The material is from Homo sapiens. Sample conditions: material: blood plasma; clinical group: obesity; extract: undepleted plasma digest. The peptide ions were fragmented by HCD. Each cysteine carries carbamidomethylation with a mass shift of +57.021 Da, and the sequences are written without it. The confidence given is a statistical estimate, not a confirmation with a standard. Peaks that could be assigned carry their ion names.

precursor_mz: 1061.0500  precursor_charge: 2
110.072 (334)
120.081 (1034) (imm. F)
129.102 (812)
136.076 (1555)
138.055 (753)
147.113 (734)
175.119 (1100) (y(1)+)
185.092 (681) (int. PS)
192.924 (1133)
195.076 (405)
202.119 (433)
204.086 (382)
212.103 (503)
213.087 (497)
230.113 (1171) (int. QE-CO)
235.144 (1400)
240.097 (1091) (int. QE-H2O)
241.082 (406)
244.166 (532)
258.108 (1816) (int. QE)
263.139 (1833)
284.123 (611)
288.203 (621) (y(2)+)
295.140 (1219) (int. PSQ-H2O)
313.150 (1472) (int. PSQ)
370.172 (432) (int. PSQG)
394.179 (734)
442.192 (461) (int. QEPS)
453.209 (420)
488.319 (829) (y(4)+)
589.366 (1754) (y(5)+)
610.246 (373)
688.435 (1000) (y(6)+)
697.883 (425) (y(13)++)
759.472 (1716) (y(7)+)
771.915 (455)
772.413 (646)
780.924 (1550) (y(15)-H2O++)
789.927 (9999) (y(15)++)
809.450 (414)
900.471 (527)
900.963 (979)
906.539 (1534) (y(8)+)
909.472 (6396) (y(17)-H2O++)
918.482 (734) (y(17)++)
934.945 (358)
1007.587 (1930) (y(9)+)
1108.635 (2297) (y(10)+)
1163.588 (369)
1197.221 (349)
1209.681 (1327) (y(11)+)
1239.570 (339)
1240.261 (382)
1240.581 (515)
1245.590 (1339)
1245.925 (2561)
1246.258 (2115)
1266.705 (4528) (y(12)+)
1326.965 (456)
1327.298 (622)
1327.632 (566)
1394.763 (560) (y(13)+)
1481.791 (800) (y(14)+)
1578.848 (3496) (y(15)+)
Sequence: (ac)-SRQEPSQGTTTFAVTSILR
Confidence: very strong
Modified residues: acetylation on the N-terminus | Molecular formula: C90H149N27O32 | Source protein: Immunoglobulin heavy constant alpha 1 (IGHA1, P01876) | Organism: Homo sapiens | Stretches of unproven order: S1-R2, Q3-E4, S16-I17